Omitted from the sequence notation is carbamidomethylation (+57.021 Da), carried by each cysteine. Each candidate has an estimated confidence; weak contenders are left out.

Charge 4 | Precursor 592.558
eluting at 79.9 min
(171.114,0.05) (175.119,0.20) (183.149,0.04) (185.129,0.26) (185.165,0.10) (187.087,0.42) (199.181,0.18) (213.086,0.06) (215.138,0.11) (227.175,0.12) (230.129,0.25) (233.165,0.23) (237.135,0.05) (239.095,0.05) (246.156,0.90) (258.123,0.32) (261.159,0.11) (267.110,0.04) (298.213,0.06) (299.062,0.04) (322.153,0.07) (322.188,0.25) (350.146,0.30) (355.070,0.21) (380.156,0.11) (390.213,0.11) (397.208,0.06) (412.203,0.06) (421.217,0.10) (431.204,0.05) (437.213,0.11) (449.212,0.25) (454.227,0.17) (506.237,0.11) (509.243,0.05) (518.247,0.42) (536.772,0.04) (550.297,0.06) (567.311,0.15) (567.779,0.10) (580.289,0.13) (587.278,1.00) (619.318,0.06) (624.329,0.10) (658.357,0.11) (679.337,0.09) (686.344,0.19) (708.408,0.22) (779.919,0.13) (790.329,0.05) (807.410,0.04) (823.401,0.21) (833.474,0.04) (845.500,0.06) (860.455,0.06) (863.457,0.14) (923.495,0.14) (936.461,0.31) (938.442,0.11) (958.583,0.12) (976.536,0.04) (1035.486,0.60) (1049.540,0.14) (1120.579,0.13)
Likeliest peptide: AWLEHGIELALVPDHVPEDAR - firm, 99%
Modified residues: none
Theoretical neutral mass: 2366.2019 Da
Explained intensity: 59%
Bond coverage: 13 of 20
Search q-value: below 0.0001
Protein match: Activator of Hsp90 ATPase homologue 1/2-like C-terminal domain-containing protein (MXAN_0675, Q1DEI0)
Position in protein: 139-159
Precursor neutral mass: 2366.203 Da
Order taken from the database: A1-W2, L3-I7, P17-D19
Assigned peaks: 175.119 -> y1 +R, 246.156 -> y2 +A, 587.278 -> y5 +PED, 686.344 -> y6 +V, 823.401 -> y7 +H, 412.203 -> y7^2, 938.442 -> y8 +D, 1035.486 -> y9 +P, 518.247 -> y9^2, 567.779 -> y10^2 +V, 624.329 -> y11^2 +L, 258.123 -> b2 +AW, 807.410 -> b7, 936.461 -> b8 +E, 1049.540 -> b9 +L, 1120.579 -> b10 +A, 509.243 -> y9-H2O^2, 230.129 -> a2, 171.114 -> int. GI, 185.129 -> int. LA, 213.086 -> int. PD, 237.135 -> int. HV, 267.110 -> int. EH, 298.213 -> int. LAL, 350.146 -> int. PDH, 437.213 -> int. LEHG, 449.212 -> int. VPDH

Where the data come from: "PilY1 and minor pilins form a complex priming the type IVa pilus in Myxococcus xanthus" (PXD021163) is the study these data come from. organism=Myxococcus xanthus DK 1622. Experimental condition: strain: DK1622 derivative. Proteins were proteolysed with trypsin. MS used: Q Exactive.